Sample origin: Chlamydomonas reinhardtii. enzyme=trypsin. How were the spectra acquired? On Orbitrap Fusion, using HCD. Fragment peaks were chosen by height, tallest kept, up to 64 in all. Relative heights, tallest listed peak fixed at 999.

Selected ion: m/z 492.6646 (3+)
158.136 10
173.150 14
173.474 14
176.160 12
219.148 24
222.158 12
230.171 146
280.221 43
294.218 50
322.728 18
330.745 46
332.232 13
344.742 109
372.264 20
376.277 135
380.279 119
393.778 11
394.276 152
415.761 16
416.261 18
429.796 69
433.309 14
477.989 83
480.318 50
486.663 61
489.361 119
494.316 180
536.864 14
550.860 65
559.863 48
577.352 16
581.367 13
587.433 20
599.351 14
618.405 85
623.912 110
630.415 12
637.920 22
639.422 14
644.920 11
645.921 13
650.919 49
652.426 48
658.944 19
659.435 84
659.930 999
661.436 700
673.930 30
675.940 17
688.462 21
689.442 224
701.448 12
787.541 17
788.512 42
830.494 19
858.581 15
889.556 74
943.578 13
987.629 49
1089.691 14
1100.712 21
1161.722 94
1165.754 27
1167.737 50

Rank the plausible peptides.
(+229.16)-K(+229.16)TVAEIK(+229.16)
Confidence in the match: 0.99
Could also be: none close

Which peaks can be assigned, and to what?
- intact tag, 230.171
- b1^2, 294.218
- b2^2, 344.742
- y1, 376.277
- b3^2, 394.276
- b4^2, 429.796
- precursor-H2O^3, 486.663
- y2, 489.361
- b5^2, 494.316
- b6^2, 550.860
- b1, 587.433
- y3, 618.405
- y4, 689.442
- b3, 787.541
- y5, 788.512
- b4, 858.581
- y6, 889.556
- b5, 987.629
- b6, 1100.712